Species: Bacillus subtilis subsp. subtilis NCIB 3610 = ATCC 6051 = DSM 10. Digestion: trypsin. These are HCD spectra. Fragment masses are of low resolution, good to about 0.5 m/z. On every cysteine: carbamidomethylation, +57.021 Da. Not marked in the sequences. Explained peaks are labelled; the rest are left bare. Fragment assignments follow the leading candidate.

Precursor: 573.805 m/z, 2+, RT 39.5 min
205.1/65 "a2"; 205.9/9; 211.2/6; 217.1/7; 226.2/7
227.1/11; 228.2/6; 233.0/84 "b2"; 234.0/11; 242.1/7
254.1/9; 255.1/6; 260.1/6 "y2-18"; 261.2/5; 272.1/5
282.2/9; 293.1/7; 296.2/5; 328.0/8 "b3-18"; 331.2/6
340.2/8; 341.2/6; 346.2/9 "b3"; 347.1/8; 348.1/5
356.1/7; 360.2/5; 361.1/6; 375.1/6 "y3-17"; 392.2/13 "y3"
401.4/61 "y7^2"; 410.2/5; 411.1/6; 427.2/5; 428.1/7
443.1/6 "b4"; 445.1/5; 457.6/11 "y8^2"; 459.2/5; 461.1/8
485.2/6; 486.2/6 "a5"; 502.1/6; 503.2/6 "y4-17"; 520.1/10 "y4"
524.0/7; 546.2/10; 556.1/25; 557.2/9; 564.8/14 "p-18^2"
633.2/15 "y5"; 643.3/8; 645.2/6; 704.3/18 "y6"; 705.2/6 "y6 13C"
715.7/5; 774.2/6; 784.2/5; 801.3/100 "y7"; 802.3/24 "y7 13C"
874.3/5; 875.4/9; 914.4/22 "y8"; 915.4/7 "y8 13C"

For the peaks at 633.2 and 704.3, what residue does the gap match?
Gap: 71.1 | Match: alanine (A) | Residue mass: 71.0

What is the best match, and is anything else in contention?
TMLPAIQNMK (99%)

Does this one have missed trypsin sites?
None.

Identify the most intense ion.
The peak at m/z 801.3 is y7: the last 7 residues (PAIQNMK), charge 1+.

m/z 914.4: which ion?
m/z 914.4 = y8; the last 8 residues (LPAIQNMK), charge 1+.

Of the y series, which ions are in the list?
y3, y4, y5, y6, y7 and y8.